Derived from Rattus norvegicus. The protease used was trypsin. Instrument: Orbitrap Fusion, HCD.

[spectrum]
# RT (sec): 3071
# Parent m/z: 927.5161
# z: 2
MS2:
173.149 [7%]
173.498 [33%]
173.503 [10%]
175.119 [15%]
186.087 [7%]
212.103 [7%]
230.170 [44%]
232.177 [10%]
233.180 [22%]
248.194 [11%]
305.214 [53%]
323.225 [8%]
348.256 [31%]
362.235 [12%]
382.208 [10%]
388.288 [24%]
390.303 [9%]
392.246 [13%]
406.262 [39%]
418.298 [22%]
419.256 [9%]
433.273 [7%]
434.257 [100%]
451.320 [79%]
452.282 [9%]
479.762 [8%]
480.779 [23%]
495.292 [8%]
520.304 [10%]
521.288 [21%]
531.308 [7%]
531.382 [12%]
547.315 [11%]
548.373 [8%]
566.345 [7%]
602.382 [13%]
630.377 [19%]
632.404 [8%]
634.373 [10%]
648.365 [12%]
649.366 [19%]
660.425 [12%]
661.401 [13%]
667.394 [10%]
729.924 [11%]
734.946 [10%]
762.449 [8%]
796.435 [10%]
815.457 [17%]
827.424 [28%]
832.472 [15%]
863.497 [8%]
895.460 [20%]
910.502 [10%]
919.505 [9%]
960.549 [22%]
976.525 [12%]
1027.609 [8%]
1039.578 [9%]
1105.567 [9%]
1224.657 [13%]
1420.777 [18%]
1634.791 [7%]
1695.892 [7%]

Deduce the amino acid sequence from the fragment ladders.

For the precursor at m/z 927.5161 in charge state 2+, the neutral mass is 1853.018 Da.

Series: y; read from: C-terminus; start: water plus a proton (19.018):
y1 451.320: +432.302 = K(+304.21)
y2 566.345: +115.025 = D
y3 667.394: +101.049 = T
y4 827.424: +160.030 = C(+57.02)
y6 1039.578: +212.154 = perhaps L/I + V (order unknown)
y8 1224.657: +185.079 = perhaps A + N, or G + Q (order unknown)
y10 1420.777: +196.120 = perhaps P + V (order unknown)
Delta (MH+ - last y): 433.25 = E with the terminal +304.21

Reading the b ions from the N-terminus, with a proton (1.007) as the start:
b1 434.257: +433.250 = E with the terminal +304.21
b2 531.308: +97.051 = P
b3 630.377: +99.069 = V
b5 815.457: +185.080 = perhaps A + N, or G + Q (order unknown)
b7 1027.609: +212.152 = perhaps L/I + V (order unknown)

Reading, N- to C-terminus: [TMTpro]-EPV<185.080><212.152>C[Carbamidomethyl]TDK[TMTpro] (unresolved stretches are given as masses).

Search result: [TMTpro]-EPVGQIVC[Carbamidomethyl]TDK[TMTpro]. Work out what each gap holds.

Gap 185.080 -> GQ (185.080)
Gap 212.152 -> IV (212.152)
Whole peptide: calculated 1853.021 Da, measured 1853.018.

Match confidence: very high
Peak annotations: 305.214 = tag ion, 382.208 = internal PVGQ, 406.262 = a1, 434.257 = b1, 451.320 = y1, 495.292 = internal PVGQI, 531.308 = b2, 566.345 = y2, 602.382 = a3, 630.377 = b3, 667.394 = y3, 815.457 = b5, 827.424 = y4, 1027.609 = b7, 1039.578 = y6, 1224.657 = y8, 1420.777 = y10